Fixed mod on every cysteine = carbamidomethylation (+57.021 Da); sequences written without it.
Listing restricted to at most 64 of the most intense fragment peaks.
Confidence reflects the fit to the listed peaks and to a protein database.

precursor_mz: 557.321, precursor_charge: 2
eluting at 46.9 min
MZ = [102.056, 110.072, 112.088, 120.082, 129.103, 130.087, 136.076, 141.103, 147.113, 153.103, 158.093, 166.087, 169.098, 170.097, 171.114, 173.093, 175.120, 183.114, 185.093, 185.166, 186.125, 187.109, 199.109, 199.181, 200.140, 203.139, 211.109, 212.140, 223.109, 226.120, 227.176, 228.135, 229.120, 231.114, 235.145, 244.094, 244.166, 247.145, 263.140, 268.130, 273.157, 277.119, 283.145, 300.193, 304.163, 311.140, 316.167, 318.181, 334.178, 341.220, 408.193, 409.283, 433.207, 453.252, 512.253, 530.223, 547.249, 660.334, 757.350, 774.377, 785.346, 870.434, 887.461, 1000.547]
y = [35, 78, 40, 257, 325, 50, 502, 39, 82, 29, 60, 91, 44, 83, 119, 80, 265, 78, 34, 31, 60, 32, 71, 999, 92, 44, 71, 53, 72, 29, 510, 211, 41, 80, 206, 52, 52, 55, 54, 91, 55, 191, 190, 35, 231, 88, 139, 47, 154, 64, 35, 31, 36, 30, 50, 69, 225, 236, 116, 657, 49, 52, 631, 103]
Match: IINLINEER, probability 99%
Formula: C48H84N14O16
Bond coverage: 8 of 8
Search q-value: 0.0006
Source protein: Thioredoxin domain-containing protein 3 (NME8, F7A1E6)
Position in protein: 110-118
Species: Equus caballus
Measured neutral mass: 1112.627 Da
Marked peaks: y1 at 175.120 | y2 at 304.163 | y3 at 433.207 | y4 at 547.249 | y5 at 660.334 | y7 at 887.461 | y8 at 1000.547 | b2 at 227.176 | b3 at 341.220 | y1-NH3 at 158.093 | y4-NH3 at 530.223 | y7-NH3 at 870.434 | a2 at 199.181 | E immonium at 102.056 | R-NH3 immonium at 112.088

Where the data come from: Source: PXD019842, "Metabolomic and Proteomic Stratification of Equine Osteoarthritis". The sample was sourced from Equus caballus. The sample: material: synovial fluid; extract: ProteoMiner depleted. Peptides were produced with trypsin as the protease. Spectra from Q Exactive.